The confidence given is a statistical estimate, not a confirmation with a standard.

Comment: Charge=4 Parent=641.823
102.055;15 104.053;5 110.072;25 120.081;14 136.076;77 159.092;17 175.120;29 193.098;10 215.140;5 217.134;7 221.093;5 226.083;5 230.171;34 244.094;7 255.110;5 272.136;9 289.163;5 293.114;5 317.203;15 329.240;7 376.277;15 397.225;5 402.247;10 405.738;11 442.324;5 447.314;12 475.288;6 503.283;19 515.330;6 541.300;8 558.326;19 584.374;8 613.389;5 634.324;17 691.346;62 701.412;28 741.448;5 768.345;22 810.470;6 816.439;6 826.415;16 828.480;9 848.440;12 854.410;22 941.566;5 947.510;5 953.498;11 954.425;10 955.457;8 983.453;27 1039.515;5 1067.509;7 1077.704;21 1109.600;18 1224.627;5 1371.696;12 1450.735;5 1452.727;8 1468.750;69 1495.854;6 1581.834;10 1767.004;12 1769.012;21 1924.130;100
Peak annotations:
y1 175.120
y2 289.163
y3 402.247
y4 515.330
y5 701.412
y6 816.439
y7 953.498
y8 1109.600
y9 1224.627
y10 1371.696
y11 1468.750
y12 1581.834
b1 317.203
b2 503.283
b3 634.324
b4 691.346
b5 854.410
b6 983.453
y2-NH3 272.136
y11-H2O 1450.735
a2 475.288
a5 826.415
a6 955.457
GY-CO internal 193.098
GY internal 221.093
YE internal 293.114
PFDRHD internal 768.345
immonium E 102.055
immonium M 104.053
immonium H 110.072
immonium F 120.081
immonium Y 136.076
immonium W 159.092
intact tag 230.171
Best hit: [TMT6plex]-SWMGYELPFDRHDWIINR, probability 99%
Modifications: a TMT 6/10/11-plex tag on the N-terminus
Elemental formula: C116[13C]4H171N30[15N]O30S
Calculated mass: 2563.2633 Da
Explained intensity: 65%
Backbone bonds with an ion: 17 of 17
Organism: Homo sapiens

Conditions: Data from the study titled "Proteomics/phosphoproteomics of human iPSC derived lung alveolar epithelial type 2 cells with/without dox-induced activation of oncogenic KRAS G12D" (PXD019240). The sample under study is from Homo sapiens. Recorded for this sample: strain: iPSC line with NKX2-1 GFP and SFTPC tdTomato reporters; material: iPSC-derived alveolar epithelial type 2 cells; genotype: doxycycline-inducible KRAS G12D in AAVS1; extract: whole proteome; tmt mix: doxycycline vs vehicle. Cleavage enzyme: trypsin. Measurements were performed with Q Exactive HF-X as the instrument. The peak lists were processed by MaxQuant, which moves fragments of known charge to their 1+ m/z.